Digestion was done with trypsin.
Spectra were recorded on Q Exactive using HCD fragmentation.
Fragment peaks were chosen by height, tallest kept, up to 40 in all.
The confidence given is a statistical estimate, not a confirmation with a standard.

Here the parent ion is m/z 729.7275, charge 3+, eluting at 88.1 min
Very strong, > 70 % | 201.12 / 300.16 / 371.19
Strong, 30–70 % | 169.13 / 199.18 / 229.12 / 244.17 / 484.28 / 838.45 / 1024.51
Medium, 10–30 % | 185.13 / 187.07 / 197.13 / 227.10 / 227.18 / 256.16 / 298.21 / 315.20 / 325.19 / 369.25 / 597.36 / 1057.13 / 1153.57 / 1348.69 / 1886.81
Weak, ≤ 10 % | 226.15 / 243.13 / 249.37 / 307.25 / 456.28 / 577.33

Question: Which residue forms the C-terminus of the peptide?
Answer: K, lysine.

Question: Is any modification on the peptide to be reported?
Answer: No.

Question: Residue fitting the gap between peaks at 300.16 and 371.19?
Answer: Observed 71.03, residue mass 71.04, matched to alanine (A).

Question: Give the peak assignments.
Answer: 244.17 [y2 +PK], 315.20 [y3 +A], 577.33 [y5 +YV], 838.45 [y8 +GGF], 1024.51 [y10 +GE], 1348.69 [y13 +PVQ], 229.12 [b2 +DI], 300.16 [b3 +A], 371.19 [b4 +A], 484.28 [b5 +I], 597.36 [b6 +I], 226.15 [y2-H2O], 201.12 [a2], 169.13 [int. PV-CO], 185.13 [int. IA], 187.07 [int. GE], 197.13 [int. PV], 199.18 [int. II-CO], 227.10 [int. EP], 227.18 [int. II], 243.13 [int. IE], 256.16 [int. IAA], 298.21 [int. AII], 325.19 [int. PVQ], 369.25 [int. IAAI]

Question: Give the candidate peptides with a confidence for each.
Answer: DIAAIIIEPVQGEGGFYVAPK
ID confidence: almost certain
Lower-ranked matches: -

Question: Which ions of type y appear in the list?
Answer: y2, y3, y5, y8, y10 and y13.

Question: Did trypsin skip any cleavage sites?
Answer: No missed sites.

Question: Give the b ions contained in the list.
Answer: b2, b3, b4, b5 and b6.

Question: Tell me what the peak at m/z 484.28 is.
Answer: It is b5 at m/z 484.28: the first 5 residues (DIAAI), charge 1+.